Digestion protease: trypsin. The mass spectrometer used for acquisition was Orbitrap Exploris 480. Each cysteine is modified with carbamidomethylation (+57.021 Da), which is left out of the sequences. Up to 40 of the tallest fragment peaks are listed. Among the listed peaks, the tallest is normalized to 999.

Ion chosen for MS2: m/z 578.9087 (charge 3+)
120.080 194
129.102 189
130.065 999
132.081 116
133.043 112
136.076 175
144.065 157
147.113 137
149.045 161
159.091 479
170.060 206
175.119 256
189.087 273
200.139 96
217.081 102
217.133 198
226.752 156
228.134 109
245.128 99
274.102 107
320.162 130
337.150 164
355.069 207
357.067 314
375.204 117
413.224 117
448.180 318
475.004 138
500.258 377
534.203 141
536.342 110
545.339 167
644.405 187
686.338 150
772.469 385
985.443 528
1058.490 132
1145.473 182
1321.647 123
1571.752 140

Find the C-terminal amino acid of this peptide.
The residue is arginine (R).

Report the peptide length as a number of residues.
Residues: 14.

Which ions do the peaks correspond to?
imm F = 120.080, imm C(cam) = 133.043, imm W = 159.091, y1 = 175.119, a2 = 189.087, b2 = 217.081, y3 = 413.224, y4 = 500.258, int(PFEC) = 534.203, y5 = 686.338, y8 = 985.443, y9 = 1145.473

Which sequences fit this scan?
DTPFECPSDWSTHR
Certainty: 99%

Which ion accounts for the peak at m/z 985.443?
That peak, m/z 985.443, is y8: the last 8 residues (PSDWSTHR), charge 1+.